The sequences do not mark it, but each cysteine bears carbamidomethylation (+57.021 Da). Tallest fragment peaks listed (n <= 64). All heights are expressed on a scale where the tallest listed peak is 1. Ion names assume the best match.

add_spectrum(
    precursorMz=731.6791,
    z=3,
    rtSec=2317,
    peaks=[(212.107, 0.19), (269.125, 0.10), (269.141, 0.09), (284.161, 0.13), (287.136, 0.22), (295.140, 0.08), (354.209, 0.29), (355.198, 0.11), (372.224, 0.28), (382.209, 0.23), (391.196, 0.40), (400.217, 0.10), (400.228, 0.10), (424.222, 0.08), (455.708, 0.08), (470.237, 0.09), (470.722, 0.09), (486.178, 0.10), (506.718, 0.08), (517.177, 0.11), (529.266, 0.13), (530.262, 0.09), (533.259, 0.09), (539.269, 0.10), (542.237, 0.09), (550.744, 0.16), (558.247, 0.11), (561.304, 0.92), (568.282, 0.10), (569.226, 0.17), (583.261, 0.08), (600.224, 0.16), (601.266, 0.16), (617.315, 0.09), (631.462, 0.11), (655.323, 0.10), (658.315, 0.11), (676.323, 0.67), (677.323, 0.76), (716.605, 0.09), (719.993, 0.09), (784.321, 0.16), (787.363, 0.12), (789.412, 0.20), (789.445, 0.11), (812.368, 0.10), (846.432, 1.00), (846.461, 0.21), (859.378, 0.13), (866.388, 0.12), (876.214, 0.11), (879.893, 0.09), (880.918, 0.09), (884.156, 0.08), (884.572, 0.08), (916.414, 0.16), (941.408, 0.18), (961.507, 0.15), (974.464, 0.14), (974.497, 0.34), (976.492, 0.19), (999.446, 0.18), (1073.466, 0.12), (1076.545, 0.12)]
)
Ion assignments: 391.196 [y3 +SER] | 561.304 [y5 +GL] | 676.323 [y6 +D] | 789.412 [y7 +L] | 846.432 [y8 +G] | 974.497 [y9 +Q] | 787.363 [b9] | 916.414 [b10 +E] | 287.136 [y2-NH3] | 658.315 [y6-H2O] | 529.266 [y10-H2O++] | 212.107 [b3-H2O] | 999.446 [b11-H2O]
Potential peptides:
1. TAGLNGTDGETTTQGLDGLSER, probability 90%
Modifications: none; Theoretical neutral mass: 2192.0193 Da; Intensity explained: 40%; Backbone bonds with an ion: 8 of 21; Specificity: one end was not made by the enzyme; Residues whose order the peaks leave open: T1-G9, G18-L19, S20-R22

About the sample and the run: The proteins had been digested by trypsin. These spectra were measured on timsTOF Pro.